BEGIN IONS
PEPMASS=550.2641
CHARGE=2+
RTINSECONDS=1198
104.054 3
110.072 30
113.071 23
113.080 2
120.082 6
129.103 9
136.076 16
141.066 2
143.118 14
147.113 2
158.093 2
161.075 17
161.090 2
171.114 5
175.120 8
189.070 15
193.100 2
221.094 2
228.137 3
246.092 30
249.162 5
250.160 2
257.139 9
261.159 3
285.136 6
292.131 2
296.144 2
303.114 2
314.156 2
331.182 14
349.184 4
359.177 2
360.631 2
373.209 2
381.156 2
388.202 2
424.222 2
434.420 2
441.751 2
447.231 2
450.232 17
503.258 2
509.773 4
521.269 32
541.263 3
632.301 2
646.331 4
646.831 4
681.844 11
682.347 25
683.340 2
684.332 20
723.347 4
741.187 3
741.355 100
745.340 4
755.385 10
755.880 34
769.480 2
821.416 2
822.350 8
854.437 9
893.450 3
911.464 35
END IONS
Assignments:
y1: 175.120
y3: 349.184
y4: 450.232
y5: 521.269
y6: 684.332
y7: 741.355
y8: 854.437
y9: 911.464
b2: 189.070
b3: 246.092
b4: 359.177
y1-NH3: 158.093
y5-H2O: 503.258
y7-H2O: 723.347
y9-H2O: 893.450
y9-H2O++: 447.231
a2: 161.075
a4: 331.182
prec-H2O++: 541.263
internal GL-CO: 143.118
internal GL: 171.114
internal GY-CO: 193.100
internal GY: 221.094
internal GLG: 228.137
internal GYA: 292.131
immonium M: 104.054
immonium Y: 136.076
Rank 1: GMGLGYATSSR
Match confidence: very high
Not ruled out: none found
Modifications: none; Calculated mass: 1098.5128 Da; Mass error: +0.8 ppm; Bonds covered: 8 of 10; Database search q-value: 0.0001; Source protein: Aldehyde ferredoxin oxidoreductase (GFC01_00380, A0A6N7ILA7); Residues: 441-451; Measured neutral mass: 1098.514 Da; Order taken from the database: G1-M2

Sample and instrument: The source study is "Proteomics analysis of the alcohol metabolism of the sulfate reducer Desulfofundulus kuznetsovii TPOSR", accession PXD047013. Species: Desulfofundulus sp. TPOSR. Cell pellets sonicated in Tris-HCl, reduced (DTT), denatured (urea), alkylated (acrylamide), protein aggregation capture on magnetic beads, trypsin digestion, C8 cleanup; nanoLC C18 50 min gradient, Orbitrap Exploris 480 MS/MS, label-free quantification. Recorded for this sample: strain: TPOSR (DSM 110707); genome: GCF_011393055.1; material: cells; treatment: lactate (20 mM) as electron donor; time: mid-exponential phase. The protease used was trypsin. Fragmentation was carried out by HCD, with Orbitrap Exploris 480 as the instrument.